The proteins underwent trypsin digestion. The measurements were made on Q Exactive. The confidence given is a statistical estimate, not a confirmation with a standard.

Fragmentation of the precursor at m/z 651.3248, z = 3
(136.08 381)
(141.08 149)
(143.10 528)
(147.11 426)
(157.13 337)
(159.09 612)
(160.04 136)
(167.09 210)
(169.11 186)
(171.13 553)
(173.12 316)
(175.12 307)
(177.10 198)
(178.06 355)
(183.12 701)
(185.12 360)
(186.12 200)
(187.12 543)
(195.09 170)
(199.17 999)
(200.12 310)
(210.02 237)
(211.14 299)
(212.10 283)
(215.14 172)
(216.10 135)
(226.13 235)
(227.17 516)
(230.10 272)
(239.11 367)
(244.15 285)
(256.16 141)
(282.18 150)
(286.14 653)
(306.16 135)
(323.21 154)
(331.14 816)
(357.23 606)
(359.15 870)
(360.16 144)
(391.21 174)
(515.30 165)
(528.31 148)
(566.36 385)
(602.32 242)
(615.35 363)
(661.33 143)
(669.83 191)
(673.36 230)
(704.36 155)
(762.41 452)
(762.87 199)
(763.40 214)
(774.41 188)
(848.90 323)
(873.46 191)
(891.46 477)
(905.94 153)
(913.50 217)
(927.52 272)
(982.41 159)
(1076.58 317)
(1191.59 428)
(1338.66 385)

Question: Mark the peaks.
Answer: 147.11 y1 | 528.31 y5 | 615.35 y6 | 762.41 y7 | 891.46 y8 | 1076.58 y10 | 1191.59 y11 | 1338.66 y12 | 669.83 y12^2+ | 762.87 y13^2+ | 848.90 y14^2+ | 256.16 b3 | 661.33 y12-NH3^2+ | 159.09 imm. W

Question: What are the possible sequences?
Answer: AAID[+57.0215]WFDGKEFSGNPIK
Est. probability: 0.90

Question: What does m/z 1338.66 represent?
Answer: Ion y12 is the peak at m/z 1338.66: the last 12 residues (FDGKEFSGNPIK), charge 1+.

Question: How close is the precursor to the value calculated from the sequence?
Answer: Taking 651.3231 as the calculated m/z, the error equals +2.6 ppm.

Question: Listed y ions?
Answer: y1, y5, y6, y7, y8, y10, y11, y12, y13 and y14.

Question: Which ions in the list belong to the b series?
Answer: b3.